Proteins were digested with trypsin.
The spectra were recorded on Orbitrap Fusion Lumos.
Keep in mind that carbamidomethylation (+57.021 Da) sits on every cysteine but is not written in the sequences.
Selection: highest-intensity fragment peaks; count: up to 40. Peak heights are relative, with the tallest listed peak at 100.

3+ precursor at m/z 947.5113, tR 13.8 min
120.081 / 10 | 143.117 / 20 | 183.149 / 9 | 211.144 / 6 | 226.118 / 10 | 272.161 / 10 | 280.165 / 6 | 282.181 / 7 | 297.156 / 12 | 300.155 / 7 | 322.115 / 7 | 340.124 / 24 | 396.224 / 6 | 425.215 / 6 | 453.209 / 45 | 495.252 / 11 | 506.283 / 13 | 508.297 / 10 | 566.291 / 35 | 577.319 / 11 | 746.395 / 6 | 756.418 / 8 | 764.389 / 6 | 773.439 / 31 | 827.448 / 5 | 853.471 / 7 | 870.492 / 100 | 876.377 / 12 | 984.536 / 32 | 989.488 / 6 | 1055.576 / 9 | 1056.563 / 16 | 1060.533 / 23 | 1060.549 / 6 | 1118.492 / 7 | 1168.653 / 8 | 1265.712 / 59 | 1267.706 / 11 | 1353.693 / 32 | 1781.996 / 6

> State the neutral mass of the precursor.
By the relation M = (m/z − 1.00728) × 3, M is 2839.512 Da.

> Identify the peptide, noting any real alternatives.
DSHLIPTPQAPSIAFPLANPPVAPHPR
ID confidence: confident
Other possibilities: none close

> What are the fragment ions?
| m/z | ion |
|---|---|
| 120.081 | imm F |
| 183.149 | int IP-CO |
| 211.144 | int IP |
| 226.118 | int PQ |
| 272.161 | int SIA |
| 282.181 | int PLA |
| 297.156 | int PQA |
| 322.115 | b3-H2O+ |
| 340.124 | b3+ |
| 396.224 | int PLAN |
| 425.215 | a4+ |
| 453.209 | b4+ |
| 495.252 | b9++ |
| 506.283 | y4+ |
| 566.291 | b5+ |
| 577.319 | y5+ |
| 756.418 | y7-NH3+ |
| 764.389 | b7+ |
| 773.439 | y7+ |
| 853.471 | y8-NH3+ |
| 870.492 | y8+ |
| 984.536 | y9+ |
| 1055.576 | y10+ |
| 1060.549 | b10+ |
| 1168.653 | y11+ |
| 1265.712 | y12+ |